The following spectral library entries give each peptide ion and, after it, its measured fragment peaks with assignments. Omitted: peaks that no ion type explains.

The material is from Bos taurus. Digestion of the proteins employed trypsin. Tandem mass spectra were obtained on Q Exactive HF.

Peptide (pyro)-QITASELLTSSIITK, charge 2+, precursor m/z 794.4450
<peaks>
(129.10, 310) "y1-H2O"
(130.09, 254) "y1-NH3"
(147.11, 396) "y1"
(197.13, 217) "a2"
(217.08, 241) "internal SE"
(248.16, 395) "y2"
(308.16, 407) "b3-H2O"
(326.17, 731) "b3"
(361.25, 352) "y3"
(379.20, 706) "b4-H2O"
(397.21, 999) "b4"
(466.23, 220) "b5-H2O"
(595.28, 349) "b6-H2O"
(613.29, 321) "b6"
(648.40, 465) "y6"
(726.38, 334) "b7"
(749.45, 833) "y7"
(862.52, 864) "y8"
(975.62, 463) "y9"
(1104.67, 340) "y10"
(1191.70, 249) "y11"
</peaks>
Confidence: 99%

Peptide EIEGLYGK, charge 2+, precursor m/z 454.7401
<peaks>
(84.04, 142) "imm E-H2O"
(84.08, 104) "imm K-NH3"
(86.10, 505) "imm L/I"
(102.06, 665) "a1"
(129.10, 185) "y1-H2O"
(130.09, 73) "y1-NH3"
(136.08, 441) "imm Y"
(147.11, 221) "y1"
(186.12, 130) "y2-H2O"
(187.07, 251) "internal EG"
(187.11, 26) "y2-NH3"
(204.13, 999) "y2"
(215.14, 824) "a2"
(225.12, 439) "b2-H2O"
(243.13, 122) "b2"
(282.14, 34) "internal IEG-H2O"
(300.16, 124) "internal IEG"
(334.18, 30) "internal GLY"
(349.19, 38) "y3-H2O"
(354.16, 110) "b3-H2O"
(367.20, 827) "y3"
(411.19, 207) "b4-H2O"
(480.28, 82) "y4"
(537.30, 651) "y5"
(648.33, 251) "y6-H2O"
(666.34, 433) "y6"
</peaks>
Confidence: 99%

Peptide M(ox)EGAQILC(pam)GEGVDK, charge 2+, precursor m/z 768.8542
<peaks>
(129.10, 219) "y1-H2O"
(130.09, 320) "y1-NH3"
(147.11, 522) "y1"
(249.09, 362) "a2"
(262.14, 370) "y2"
(277.09, 373) "b2"
(334.10, 239) "b3"
(405.15, 324) "b4"
(418.23, 227) "y4"
(533.20, 258) "b5"
(604.29, 382) "y6"
(778.33, 908) "y7"
(891.42, 999) "y8"
(1004.50, 545) "y9"
(1115.55, 237) "y10-NH3"
(1260.63, 383) "y12"
</peaks>
Confidence: 99%